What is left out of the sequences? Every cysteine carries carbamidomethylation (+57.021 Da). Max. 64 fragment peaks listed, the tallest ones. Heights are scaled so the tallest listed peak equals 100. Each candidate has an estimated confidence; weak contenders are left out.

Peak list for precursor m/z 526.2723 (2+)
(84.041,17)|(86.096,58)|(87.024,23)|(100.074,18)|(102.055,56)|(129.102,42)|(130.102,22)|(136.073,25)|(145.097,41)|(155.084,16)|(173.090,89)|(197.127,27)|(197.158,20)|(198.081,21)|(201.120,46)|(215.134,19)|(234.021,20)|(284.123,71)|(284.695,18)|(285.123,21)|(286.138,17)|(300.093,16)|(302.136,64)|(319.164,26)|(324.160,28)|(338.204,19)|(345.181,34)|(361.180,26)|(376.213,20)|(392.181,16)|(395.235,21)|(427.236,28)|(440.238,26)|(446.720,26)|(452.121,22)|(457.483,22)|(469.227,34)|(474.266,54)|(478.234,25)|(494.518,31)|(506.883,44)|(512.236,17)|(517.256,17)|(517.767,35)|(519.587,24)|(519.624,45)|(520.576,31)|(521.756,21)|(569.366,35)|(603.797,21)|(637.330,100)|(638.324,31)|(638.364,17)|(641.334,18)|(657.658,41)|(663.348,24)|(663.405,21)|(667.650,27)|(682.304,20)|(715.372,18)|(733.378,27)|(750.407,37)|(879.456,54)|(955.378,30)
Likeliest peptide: ATELYLDAR
Conf.: 98%
PTMs: none
Precursor mass error: -4.3 ppm
Explained intensity: 41%
Backbone bonds with an ion: 5 of 8
Protein match: Mitochondrial import inner membrane translocase subunit TIM50 (L484_018237, W9QMZ2)
Residues: 134-142
Measured neutral mass: 1050.530 Da
Stretches of unproven order: A1-T2, D7-R9
Identified fragments: {"y3": 361.18, "y4": 474.27, "y5": 637.33, "y5^2": 319.16, "y6": 750.41, "y7": 879.46, "y7^2": 440.24, "b2": 173.09, "b3": 302.14, "y6-17": 733.38, "b2-18": 155.08, "b3-18": 284.12, "a2": 145.10, "prec-17^2": 517.77, "internal YLD": 392.18, "Imm-L/I": 86.10, "Imm-E": 102.06, "Imm-Y": 136.07}

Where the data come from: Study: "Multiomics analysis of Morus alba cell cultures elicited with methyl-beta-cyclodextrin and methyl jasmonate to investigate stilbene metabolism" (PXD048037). Source species: Morus alba. The sample: material: suspension culture cells; extract: total protein, phenol extraction, tryptic digest. The enzyme used for digestion was trypsin. Recorded with CID fragmentation (instrument: 6550 iFunnel Q-TOF LC/MS).